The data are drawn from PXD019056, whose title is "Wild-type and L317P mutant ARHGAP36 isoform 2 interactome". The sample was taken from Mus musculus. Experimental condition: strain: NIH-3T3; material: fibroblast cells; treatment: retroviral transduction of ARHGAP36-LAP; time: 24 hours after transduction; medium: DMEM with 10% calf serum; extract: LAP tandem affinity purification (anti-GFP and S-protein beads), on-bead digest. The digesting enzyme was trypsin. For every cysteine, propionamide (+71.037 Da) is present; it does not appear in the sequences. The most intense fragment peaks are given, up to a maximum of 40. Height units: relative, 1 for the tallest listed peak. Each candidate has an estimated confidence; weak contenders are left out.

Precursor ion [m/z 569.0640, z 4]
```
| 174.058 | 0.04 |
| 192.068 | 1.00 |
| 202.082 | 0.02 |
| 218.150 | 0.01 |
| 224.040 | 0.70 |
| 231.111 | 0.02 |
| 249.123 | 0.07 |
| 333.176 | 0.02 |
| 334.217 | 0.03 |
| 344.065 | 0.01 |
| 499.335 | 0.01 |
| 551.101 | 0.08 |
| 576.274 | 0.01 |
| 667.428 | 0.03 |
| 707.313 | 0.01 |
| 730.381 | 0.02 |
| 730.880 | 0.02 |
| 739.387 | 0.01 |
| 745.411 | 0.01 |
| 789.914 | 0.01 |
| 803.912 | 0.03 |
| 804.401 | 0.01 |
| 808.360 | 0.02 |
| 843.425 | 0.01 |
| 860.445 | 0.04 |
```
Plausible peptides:
  SGGLEESRPRPLPTEPAVRPK 60%
  another sequence or form 40%
Measured neutral mass: 2272.227 Da
Fragment assignments:
mz,ion
202.082,b3
334.217,y6++
499.335,y4
667.428,y6
730.381,b14-H2O++
730.880,b14-NH3++
739.387,b14++
803.912,b15++
843.425,b16-H2O++